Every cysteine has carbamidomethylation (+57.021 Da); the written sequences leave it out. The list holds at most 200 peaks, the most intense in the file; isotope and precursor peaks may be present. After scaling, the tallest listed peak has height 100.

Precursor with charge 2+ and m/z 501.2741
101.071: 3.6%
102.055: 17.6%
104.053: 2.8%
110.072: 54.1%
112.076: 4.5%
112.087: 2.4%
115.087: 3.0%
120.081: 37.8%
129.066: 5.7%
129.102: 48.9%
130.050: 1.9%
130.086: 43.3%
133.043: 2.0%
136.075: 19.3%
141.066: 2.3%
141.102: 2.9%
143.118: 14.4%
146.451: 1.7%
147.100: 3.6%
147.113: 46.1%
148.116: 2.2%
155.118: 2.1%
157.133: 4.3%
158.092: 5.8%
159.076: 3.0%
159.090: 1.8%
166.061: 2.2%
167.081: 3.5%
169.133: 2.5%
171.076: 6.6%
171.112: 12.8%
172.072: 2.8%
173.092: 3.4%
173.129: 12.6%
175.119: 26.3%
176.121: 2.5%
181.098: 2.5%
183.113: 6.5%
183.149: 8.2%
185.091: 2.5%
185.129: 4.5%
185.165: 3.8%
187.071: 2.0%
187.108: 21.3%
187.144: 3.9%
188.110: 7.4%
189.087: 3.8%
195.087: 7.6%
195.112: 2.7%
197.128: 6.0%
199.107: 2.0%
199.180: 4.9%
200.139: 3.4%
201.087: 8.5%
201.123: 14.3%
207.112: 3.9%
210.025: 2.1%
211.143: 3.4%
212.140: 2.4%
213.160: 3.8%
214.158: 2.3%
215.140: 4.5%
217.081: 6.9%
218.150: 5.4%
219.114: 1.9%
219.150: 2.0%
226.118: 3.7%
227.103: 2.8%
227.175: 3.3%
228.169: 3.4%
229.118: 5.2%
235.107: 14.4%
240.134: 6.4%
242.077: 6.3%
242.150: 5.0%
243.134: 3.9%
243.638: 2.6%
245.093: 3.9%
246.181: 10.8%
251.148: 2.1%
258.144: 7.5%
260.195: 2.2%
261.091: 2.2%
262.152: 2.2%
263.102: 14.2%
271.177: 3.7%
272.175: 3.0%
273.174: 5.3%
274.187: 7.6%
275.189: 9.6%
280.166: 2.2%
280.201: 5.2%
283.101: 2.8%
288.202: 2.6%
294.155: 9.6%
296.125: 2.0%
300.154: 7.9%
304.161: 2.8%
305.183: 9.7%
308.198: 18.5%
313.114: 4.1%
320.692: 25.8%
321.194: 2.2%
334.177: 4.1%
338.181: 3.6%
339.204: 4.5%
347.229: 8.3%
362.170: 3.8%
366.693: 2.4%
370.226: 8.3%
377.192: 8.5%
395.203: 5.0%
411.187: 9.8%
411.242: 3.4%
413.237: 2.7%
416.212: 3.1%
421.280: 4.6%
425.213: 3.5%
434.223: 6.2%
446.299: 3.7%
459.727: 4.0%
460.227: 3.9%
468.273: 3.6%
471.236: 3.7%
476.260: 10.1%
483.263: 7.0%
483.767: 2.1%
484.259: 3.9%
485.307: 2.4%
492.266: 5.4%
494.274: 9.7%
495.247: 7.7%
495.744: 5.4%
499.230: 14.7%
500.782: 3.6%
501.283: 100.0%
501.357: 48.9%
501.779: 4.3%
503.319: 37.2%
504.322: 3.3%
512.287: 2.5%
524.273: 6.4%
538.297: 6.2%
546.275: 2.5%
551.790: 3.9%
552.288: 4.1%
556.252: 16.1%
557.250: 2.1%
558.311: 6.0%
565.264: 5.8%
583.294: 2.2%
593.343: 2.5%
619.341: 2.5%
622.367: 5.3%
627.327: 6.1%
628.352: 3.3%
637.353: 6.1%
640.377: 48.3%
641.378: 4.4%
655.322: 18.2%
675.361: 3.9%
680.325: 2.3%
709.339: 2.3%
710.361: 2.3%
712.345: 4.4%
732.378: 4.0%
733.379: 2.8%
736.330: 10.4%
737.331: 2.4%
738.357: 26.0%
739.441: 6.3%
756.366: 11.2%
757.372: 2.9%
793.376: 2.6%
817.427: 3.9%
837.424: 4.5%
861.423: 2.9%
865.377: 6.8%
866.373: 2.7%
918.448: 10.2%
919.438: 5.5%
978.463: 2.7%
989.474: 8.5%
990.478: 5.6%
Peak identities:
y1 +K: 147.11
y2 +V: 246.18
y3 +T: 347.23
y4 +V: 446.30
y5 +G: 503.32
y6 +H: 640.38
y6^2+: 320.69
y7 +V: 739.44
y7^2+: 370.23
b2 +[Formyl]-SF: 263.10
b3 +V: 362.17
b4 +H: 499.23
b5 +G: 556.25
b6 +V: 655.32
b7 +T: 756.37
y1-H2O: 129.10
y1-NH3: 130.09
y2-H2O: 228.17
y4-NH3^2+: 215.14
y5-H2O: 485.31
y6-H2O: 622.37
b2-H2O: 245.09
b7-H2O: 738.36
b8-H2O: 837.42
a2: 235.11
a3: 334.18
a4: 471.24
a6: 627.33
prec-H2O^2+: 492.27
int. VT-CO: 173.13
int. VT-H2O: 183.11
int. HG: 195.09
int. VT: 201.12
int. GVT-H2O: 240.13
int. GVT: 258.14
int. VHG: 294.16
int. HGVT: 395.20
Imm-H: 110.07
Imm-F: 120.08
y1 M+1: 148.12
y6^2+ M+1: 321.19
y5 M+1: 504.32
b5 M+1: 557.25
y6 M+1: 641.38
b7 M+1: 757.37
Interpretation: [Formyl]-SFVHGVTVK 0.75; else S[Formyl]FVHGVTVK 0.15
Localization is not certain.
Precursor neutral mass: 1000.534 Da

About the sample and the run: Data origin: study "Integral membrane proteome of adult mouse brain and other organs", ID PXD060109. The sample was prepared from Mus musculus. Conditions of this sample: genotype: wild type; material: forebrain; extract: integral membrane fraction (carbonate-extracted); time: adult. Peptides were generated by digestion with trypsin.